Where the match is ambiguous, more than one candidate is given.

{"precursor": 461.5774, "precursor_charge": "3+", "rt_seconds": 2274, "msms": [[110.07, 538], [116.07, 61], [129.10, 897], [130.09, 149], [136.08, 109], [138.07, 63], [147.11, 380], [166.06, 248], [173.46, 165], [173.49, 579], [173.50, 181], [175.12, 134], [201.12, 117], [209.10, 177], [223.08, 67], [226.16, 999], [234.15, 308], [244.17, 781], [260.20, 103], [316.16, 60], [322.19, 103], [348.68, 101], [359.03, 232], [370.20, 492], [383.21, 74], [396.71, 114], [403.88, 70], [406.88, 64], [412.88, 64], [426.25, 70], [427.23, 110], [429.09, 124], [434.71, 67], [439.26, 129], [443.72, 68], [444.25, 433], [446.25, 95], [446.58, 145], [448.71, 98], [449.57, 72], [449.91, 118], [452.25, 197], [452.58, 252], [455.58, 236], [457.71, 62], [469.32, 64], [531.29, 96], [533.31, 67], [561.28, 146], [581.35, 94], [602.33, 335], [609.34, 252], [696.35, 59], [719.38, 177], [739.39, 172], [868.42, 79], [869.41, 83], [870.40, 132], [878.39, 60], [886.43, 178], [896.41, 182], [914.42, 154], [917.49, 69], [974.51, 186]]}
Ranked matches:
1) (fo)-HGFREGTTPKPK | 0.35
Explained peaks: 147.11 -> y1 +K, 244.17 -> y2 +P, 469.32 -> y4 +PK, 609.34 -> y11²⁺, 166.06 -> b1 +(fo)-H, 223.08 -> b2 +G, 914.42 -> b8, 457.71 -> b8²⁺, 129.10 -> y1-H2O, 130.09 -> y1-NH3, 226.16 -> y2-H2O, 896.41 -> b8-H2O, 448.71 -> b8-H2O²⁺, 561.28 -> b10-H2O²⁺, 138.07 -> a1, 886.43 -> a8, 455.58 -> precursor-H2O³⁺, 110.07 -> H immonium

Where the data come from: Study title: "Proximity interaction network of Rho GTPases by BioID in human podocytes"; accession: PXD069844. organism=Homo sapiens. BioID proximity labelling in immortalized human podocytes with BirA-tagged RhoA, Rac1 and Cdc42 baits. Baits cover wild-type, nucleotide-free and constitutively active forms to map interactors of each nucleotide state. Digestion protease: trypsin. Instrument = Orbitrap Fusion.